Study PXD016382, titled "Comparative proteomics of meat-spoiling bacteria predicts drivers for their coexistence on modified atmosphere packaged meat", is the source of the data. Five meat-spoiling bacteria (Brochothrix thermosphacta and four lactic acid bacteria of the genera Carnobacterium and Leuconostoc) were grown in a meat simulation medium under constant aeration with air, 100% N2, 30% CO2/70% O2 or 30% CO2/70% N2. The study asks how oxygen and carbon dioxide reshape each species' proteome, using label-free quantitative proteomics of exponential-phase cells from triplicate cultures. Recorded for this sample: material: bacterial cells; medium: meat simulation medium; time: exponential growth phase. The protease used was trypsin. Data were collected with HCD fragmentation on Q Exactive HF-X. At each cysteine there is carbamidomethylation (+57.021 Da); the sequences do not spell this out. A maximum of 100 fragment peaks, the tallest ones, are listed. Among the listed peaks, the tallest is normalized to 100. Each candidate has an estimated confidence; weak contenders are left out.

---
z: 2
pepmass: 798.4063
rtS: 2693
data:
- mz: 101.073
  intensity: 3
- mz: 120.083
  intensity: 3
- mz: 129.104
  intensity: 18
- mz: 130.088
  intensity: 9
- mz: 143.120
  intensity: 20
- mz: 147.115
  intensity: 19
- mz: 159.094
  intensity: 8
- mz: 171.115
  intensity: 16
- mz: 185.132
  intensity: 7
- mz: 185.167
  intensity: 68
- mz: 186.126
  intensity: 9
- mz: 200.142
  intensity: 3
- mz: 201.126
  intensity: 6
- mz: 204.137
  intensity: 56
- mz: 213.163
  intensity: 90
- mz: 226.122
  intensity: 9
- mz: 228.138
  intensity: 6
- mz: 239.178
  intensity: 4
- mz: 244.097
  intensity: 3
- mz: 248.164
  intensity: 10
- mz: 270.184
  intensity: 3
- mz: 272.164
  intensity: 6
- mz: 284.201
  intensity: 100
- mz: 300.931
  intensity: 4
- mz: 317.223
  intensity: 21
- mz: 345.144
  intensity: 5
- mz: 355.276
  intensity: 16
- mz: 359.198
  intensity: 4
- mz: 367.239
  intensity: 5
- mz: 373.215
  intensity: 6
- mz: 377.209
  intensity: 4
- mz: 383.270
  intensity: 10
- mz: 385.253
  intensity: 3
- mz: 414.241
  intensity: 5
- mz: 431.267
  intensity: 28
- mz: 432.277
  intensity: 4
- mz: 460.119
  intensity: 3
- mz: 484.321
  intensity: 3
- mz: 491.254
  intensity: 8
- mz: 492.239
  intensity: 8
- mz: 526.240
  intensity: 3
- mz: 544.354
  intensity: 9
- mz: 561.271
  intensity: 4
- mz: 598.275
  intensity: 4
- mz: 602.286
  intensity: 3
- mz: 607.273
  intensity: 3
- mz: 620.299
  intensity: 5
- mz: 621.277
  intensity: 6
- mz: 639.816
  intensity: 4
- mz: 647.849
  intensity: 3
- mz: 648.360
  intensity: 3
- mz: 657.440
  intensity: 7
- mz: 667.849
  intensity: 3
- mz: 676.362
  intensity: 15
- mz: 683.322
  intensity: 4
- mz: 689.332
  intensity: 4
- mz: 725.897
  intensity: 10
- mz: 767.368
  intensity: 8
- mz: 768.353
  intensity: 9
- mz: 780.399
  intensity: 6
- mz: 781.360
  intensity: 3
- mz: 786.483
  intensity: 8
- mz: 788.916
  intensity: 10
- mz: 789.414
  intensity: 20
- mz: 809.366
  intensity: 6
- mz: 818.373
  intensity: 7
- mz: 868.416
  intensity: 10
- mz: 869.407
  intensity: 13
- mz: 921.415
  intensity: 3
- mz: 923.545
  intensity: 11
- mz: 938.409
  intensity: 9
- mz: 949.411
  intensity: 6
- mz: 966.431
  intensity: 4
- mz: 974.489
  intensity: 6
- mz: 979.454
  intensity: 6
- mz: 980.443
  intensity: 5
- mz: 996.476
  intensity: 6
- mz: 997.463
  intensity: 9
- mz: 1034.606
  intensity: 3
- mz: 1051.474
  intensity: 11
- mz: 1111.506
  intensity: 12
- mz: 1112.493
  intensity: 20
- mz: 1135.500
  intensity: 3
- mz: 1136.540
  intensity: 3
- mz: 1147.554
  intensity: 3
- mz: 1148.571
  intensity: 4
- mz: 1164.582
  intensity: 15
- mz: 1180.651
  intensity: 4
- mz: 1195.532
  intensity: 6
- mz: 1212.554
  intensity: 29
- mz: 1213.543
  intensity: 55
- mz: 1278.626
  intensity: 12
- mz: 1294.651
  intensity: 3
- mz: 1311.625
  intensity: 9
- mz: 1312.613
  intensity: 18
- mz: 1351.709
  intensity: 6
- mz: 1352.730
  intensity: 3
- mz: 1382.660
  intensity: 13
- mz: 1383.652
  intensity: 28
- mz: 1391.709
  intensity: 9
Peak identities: 147.115 [y1 +K], 248.164 [y2 +T], 377.209 [y3 +E], 492.239 [y4 +N(deam)], 621.277 [y5 +E], 768.353 [y6 +F], 869.407 [y7 +T], 997.463 [y8 +Q], 1112.493 [y9 +D], 1213.543 [y10 +T], 607.273 [y10²⁺], 1312.613 [y11 +V], 1383.652 [y12 +A], 213.163 [b2 +VL], 284.201 [b3 +A], 383.270 [b4 +V], 484.321 [b5 +T], 129.104 [y1-H2O], 130.088 [y1-NH3], 359.198 [y3-H2O], 979.454 [y8-H2O], 980.443 [y8-NH3], 1195.532 [y10-H2O], 598.275 [y10-H2O²⁺], 683.322 [y12-H2O²⁺], 185.167 [a2], 355.276 [a4], 143.120 [AV-CO internal], 171.115 [AV internal], 185.132 [LA internal], 201.126 [VT internal], 244.097 [DQ internal], 272.164 [AVT internal], 345.144 [TDQ internal], 385.253 [LAVT internal], 101.073 [Imm-Q], 120.083 [Imm-F]
Possible sequences:
#1 VLAVTDQTFEN(deam)ETK: fair, 65%
#2 VLAVTDQ(deam)TFENETK: speculative, 30%
The fragments leave the site open.
From protein: Thioredoxin (trxA, A0A2R8A1R7); Protein positions: 2-15; Taxon: Carnobacterium divergens; Precursor neutral mass: 1594.798 Da